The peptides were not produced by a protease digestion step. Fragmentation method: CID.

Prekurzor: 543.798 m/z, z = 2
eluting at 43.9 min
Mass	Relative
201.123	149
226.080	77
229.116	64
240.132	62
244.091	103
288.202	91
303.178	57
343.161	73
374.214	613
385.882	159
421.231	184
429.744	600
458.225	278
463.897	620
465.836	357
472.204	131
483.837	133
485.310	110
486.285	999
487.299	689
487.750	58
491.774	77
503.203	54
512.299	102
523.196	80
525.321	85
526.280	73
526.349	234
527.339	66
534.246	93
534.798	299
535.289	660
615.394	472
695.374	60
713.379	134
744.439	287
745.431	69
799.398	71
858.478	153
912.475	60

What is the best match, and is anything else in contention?
* DLNEKIAQR, 0.99

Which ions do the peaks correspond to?
a2	201.123
b2	229.116
int. NE	244.091
y2	303.178
b3	343.161
y3	374.214
y7-NH3²⁺	421.231
y7²⁺	429.744
b4	472.204
y8²⁺	486.285
y4	487.299
prec-H2O²⁺	534.798
prec-NH3²⁺	535.289
y5	615.394
b6-H2O	695.374
b6	713.379
y6	744.439
y7	858.478
b8	912.475